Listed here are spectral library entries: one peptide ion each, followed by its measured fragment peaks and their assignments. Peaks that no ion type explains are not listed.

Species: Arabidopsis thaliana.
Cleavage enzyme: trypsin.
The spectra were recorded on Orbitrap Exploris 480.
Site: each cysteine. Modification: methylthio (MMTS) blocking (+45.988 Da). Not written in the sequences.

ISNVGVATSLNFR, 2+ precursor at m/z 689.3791
120.081 -> 6 imm F, 175.119 -> 4 y1, 228.135 -> 5 internal-GVA, 297.157 -> 10 b3-H2O, 301.151 -> 8 internal-SNV, 419.204 -> 4 y3-NH3
471.258 -> 8 b5, 636.344 -> 7 y5, 737.398 -> 20 y6, 808.433 -> 63 y7, 907.505 -> 18 y8, 964.520 -> 100 y9
1063.580 -> 15 y10, 1177.630 -> 9 y11
P(correct): 0.99

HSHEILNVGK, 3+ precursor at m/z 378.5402
102.055 -> 47 imm E, 110.071 -> 95 imm H, 129.101 -> 100 y1-H2O, 147.113 -> 32 y1, 204.134 -> 60 y2, 225.098 -> 19 b2
246.103 -> 40 b4²⁺, 302.645 -> 29 b5²⁺, 417.249 -> 23 y4, 491.201 -> 74 b4, 530.332 -> 21 y5, 604.283 -> 33 b5
P(correct): 0.99

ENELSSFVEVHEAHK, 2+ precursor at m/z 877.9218
110.071 -> 43 imm H, 120.081 -> 48 imm F, 147.113 -> 48 y1, 216.097 -> 16 a2, 226.083 -> 25 b2-H2O, 244.094 -> 33 b2
284.170 -> 11 y2, 355.125 -> 31 b3-H2O, 373.136 -> 52 b3, 849.414 -> 53 y7, 948.497 -> 36 y8, 1095.559 -> 26 y9
1182.595 -> 52 y10, 1269.622 -> 100 y11
P(correct): 0.99